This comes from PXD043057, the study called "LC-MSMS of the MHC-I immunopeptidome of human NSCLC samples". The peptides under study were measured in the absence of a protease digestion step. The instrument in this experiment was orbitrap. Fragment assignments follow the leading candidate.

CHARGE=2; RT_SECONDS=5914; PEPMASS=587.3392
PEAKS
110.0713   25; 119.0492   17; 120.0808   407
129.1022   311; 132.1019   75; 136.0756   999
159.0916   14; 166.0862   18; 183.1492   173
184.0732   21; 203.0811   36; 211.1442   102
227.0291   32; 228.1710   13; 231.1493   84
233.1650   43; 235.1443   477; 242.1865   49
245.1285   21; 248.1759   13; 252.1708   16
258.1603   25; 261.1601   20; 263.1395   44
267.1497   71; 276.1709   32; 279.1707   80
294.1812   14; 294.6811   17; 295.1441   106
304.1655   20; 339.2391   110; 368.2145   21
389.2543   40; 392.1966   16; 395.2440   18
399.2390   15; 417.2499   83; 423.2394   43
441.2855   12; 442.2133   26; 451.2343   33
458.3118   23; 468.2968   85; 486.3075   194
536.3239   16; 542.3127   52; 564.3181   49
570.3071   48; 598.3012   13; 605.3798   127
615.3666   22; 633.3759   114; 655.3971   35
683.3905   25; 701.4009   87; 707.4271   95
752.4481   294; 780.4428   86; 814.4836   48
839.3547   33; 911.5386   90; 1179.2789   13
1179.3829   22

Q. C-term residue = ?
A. Leucine or isoleucine [L/I].

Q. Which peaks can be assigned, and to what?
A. 132.1019: y1+ | 279.1707: y2+ | 701.4009: y5+ | 814.4836: y6+ | 911.5386: y7+ | 263.1395: b2+ | 261.1601: y2-H2O+ | 245.1285: b2-H2O+ | 235.1443: a2+ | 183.1492: int PL-CO | 211.1442: int PL | 242.1865: int LK | 248.1759: int KF-CO | 267.1497: int FF-CO | 276.1709: int KF | 295.1441: int FF | 339.2391: int PLK | 389.2543: int LKF | 423.2394: int KFF | 442.2133: int FFF | 486.3075: int PLKF | 536.3239: int LKFF | 570.3071: int KFFF | 633.3759: int PLKFF | 780.4428: int PLKFFF | 120.0808: imm(F) | 136.0756: imm(Y)

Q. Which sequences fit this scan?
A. VYPLKFFFL - 0.99

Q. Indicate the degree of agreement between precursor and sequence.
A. The mass error is +0.4 ppm, as the calculated m/z is 587.3390.